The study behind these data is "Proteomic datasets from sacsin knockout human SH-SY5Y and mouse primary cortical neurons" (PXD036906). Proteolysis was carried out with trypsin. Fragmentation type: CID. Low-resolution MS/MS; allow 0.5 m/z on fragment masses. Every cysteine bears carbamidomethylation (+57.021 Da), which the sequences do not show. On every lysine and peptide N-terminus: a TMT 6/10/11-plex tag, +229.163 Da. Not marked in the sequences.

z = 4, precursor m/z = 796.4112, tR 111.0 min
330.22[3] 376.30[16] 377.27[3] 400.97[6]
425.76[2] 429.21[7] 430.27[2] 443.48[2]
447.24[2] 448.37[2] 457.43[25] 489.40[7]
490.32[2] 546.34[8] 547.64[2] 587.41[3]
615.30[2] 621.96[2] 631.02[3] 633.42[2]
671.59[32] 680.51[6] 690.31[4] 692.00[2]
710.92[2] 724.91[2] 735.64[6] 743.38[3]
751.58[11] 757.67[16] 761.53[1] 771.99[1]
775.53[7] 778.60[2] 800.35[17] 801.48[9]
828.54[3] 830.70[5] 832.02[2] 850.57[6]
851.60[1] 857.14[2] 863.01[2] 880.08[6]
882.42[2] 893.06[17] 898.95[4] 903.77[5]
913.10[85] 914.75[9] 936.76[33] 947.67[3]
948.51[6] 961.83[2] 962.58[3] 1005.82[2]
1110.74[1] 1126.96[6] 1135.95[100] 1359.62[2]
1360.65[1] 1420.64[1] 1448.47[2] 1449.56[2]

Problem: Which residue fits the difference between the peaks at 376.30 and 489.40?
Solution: Gap 113.10: leucine or isoleucine (L/I), residue mass 113.08.

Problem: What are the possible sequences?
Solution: QASVGAGIPYSVPAWSCQMICGSGLK
Match confidence: 99%

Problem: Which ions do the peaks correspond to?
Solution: 330.22: a1; 376.30: y1; 377.27: y1 M+1; 429.21: b2; 430.27: b2 M+1; 457.43: b8(2+); 489.40: y2; 490.32: y2 M+1; 546.34: y3; 690.31: y5; 743.38: b6; 800.35: b7; 801.48: b7 M+1; 828.54: y12(2+); 850.57: y6; 851.60: y6 M+1; 961.83: y15(2+); 1135.95: y18(2+); 1359.62: b12; 1360.65: b12 M+1

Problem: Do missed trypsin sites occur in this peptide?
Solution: None were missed.

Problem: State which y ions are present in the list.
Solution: y1, y2, y3, y5, y6, y12, y15 and y18.